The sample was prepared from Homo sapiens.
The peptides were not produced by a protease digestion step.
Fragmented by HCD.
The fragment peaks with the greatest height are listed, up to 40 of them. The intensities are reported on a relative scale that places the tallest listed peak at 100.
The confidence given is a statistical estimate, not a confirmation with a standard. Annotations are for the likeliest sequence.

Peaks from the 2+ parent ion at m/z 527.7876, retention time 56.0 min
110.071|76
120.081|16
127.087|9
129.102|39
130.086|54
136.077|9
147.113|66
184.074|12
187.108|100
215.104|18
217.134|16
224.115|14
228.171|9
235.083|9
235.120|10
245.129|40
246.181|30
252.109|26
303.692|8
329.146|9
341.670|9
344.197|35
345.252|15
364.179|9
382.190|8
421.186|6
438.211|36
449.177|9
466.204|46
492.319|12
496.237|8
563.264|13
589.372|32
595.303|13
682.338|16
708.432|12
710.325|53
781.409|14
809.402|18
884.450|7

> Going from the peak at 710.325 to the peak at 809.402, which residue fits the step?
The peaks are 99.077 apart, matching valine (V) with residue mass 99.068.

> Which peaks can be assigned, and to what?
y_1	147.11
y_2	246.18
y_3	345.25
y_4	492.32
y_5	589.37
b_2	215.10
b_3	329.15
b_4	466.20
b_5	563.26
b_6	710.33
b_7	809.40
y_1-H2O	129.10
y_1-NH3	130.09
y_2-H2O	228.17
b_4-NH3	449.18
a_2	187.11
a_4	438.21
int(PF-CO)	217.13
int(NH-CO)	224.12
int(HP)	235.12
int(PF)	245.13
int(NH)	252.11
int(PFV)	344.20
int(HPF)	382.19
Imm-H	110.07
Imm-F	120.08

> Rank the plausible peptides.
* DVNHPFVVK	very strong, 99%

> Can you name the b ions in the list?
b2, b3, b4, b5, b6 and b7.